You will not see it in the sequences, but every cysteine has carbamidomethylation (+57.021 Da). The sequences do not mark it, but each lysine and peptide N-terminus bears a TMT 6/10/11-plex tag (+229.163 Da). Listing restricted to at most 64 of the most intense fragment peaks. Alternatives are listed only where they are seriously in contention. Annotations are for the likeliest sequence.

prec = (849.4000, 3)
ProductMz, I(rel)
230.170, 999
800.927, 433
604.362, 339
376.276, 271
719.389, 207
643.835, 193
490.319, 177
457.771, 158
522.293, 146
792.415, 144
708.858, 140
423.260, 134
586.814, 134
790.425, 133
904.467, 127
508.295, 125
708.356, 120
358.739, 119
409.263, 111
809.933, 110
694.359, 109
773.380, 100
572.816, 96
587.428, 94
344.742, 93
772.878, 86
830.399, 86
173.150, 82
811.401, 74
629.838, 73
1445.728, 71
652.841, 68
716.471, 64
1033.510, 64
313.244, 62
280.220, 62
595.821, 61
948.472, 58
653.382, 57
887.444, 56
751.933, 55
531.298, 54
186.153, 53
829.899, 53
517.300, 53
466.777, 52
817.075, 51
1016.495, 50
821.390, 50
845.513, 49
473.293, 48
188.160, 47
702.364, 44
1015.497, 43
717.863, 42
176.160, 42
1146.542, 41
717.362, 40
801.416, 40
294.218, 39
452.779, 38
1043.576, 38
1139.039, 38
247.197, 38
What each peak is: {"y1": 376.28, "y2": 490.32, "y3": 604.36, "y4": 719.39, "y5": 790.43, "y6": 904.47, "y7": 1033.51, "b1": 587.43, "b1(2+)": 294.22, "b2": 716.47, "b2(2+)": 358.74, "b3": 845.51, "b3(2+)": 423.26, "y2-NH3": 473.29, "y4-NH3": 702.36, "y6-NH3": 887.44, "y7-H2O": 1015.50, "b4-H3PO4(2+)": 457.77, "b5-H3PO4": 1043.58, "b5-H3PO4(2+)": 522.29, "b6-H3PO4(2+)": 586.81, "b7-H3PO4(2+)": 643.84, "b8-H3PO4(2+)": 708.36, "b9-H3PO4(2+)": 772.88, "b10-H3PO4(2+)": 829.90, "whole tag": 230.17, "b8-H3PO4(2+) M+1": 708.86, "b9-H3PO4(2+) M+1": 773.38, "b10-H3PO4(2+) M+1": 830.40, "y7-H2O M+1": 1016.50}
Possible peptides:
  KEES[+79.9663]EENEENADNNK (prob. 99%)
PTMs: phosphorylation on S4; Elemental formula: C92[13C]12H168N24[15N]3O44P; Monoisotopic mass: 2545.1790 Da; Error: -0.3 ppm; Share of listed intensity explained: 62%; Bonds covered: 10 of 14; Source protein: Ubiquitin carboxyl-terminal hydrolase, putative (PF3D7_0726500, Q8IBJ1); Position in protein: 1395-1409; Taxon: Plasmodium falciparum; Neutral mass: 2545.178 Da; Order not shown by the fragments: S4-E8

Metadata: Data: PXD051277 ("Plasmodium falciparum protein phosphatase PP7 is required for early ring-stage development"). Sample organism: Plasmodium falciparum 3D7. Experimental condition: strain: 3D7 DiCre PP7-HA:loxP; material: schizonts (saponin-lysed parasite pellet); medium: RPMI 1640 with Albumax II in human erythrocytes; extract: SMOAC phosphopeptide enrichment, basic reversed-phase fractionation; tmt channels: vehicle (DMSO) vs rapamycin-induced PP7 disruption, 5 each; fraction: fraction 4. The protease here was trypsin. Mass spectrometer Orbitrap Eclipse, fragmentation HCD.